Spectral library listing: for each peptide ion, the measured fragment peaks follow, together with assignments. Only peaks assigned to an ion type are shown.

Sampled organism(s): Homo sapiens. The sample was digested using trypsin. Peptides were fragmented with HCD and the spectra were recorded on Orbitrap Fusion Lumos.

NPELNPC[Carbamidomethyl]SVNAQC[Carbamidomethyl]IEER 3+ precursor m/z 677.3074
[175.119,51] y1
[212.103,29] b2
[304.162,33] y2
[341.146,21] b3
[433.204,34] y3
[454.230,38] b4
[546.290,35] y4
[551.247,20] b5-17
[568.273,80] b5
[706.320,84] y5
[817.352,18] y6-17
[834.379,54] y6
[894.375,21] b8-18
[905.416,58] y7
[912.392,16] b8
[1002.432,19] y8-17
[1019.459,100] y8
Posterior probability: 0.99

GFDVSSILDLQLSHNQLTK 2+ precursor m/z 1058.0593
[120.081,12] Imm-F
[147.113,7] y1
[177.102,20] a2
[187.108,18] internal VS
[205.098,19] b2
[248.160,19] y2
[302.135,9] internal DVS
[320.124,100] b3
[361.245,11] y3
[391.197,18] a4
[419.192,16] b4
[506.225,14] b5
[575.247,15] b6-18
[593.257,12] b6
[603.347,26] y5
[688.331,16] b7-18
[706.342,8] b7
[740.407,31] y6
[827.438,52] y7
[848.965,11] y15(2+)
[940.522,38] y8
[1049.540,21] precursor-17(2+)
[1050.564,12] y9-18
[1051.558,24] y9-17
[1068.582,27] y9
[1181.665,45] y10
[1279.673,9] y11-17
[1296.692,62] y11
[1392.753,12] y12-17
[1409.776,79] y12
[1522.861,17] y13
[1609.894,17] y14
[1696.924,23] y15
Posterior probability: 0.99